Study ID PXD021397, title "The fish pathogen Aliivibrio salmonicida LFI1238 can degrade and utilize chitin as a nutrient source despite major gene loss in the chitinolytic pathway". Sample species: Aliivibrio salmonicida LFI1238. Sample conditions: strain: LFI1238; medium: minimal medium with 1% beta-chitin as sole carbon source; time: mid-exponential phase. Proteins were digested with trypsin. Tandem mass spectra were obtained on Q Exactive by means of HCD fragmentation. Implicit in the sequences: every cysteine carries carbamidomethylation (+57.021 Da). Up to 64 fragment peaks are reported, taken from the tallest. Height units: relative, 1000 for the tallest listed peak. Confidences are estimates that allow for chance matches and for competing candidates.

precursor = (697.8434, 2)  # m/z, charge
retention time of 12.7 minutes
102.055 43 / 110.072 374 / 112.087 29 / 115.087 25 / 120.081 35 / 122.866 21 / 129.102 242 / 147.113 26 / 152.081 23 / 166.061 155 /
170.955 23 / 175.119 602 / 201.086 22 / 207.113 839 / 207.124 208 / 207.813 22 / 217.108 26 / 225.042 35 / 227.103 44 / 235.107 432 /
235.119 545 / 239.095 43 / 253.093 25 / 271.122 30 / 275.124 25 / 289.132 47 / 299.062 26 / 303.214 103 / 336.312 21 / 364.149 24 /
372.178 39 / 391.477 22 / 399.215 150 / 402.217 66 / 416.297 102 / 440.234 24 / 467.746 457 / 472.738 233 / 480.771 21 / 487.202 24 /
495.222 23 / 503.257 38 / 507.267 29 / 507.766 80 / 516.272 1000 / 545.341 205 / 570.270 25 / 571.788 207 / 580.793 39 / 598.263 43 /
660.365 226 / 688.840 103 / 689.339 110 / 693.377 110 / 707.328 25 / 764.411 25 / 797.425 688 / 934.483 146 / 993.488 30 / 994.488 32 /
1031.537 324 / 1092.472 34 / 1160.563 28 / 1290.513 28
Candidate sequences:
#1 SFEPHHDEIKR: 99%
PTMs: none | Molecular formula: C61H91N19O19 | Precursor error: -1.2 ppm | Share of listed intensity explained: 83% | Backbone bonds with an ion: 9 of 10 | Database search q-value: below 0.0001 | Observed mass: 1393.672 Da | Order not shown by the fragments: S1-F2
Identified fragments:
516.272: y8++
207.113: a2
797.425: y6
175.119: y1
235.119: int. PH
467.746: y7++
235.107: b2
110.072: imm(H)
1031.537: y8
660.365: y5
207.124: int. PH-CO
571.788: y9-H2O++
545.341: y4
399.215: y6++
934.483: y7
689.339: prec-H2O++ iso1
688.840: prec-H2O++
303.214: y2
416.297: y3
227.103: int. EP
598.263: b5
102.055: imm(E)
580.793: y9++
372.178: int. PHH
120.081: imm(F)
1092.472: b9
507.267: y8-H2O++
112.087: imm(R-NH3)
275.124: int. HH
570.270: a5
253.093: int. HD
487.202: int. PHHD
364.149: b3
495.222: int. HDEI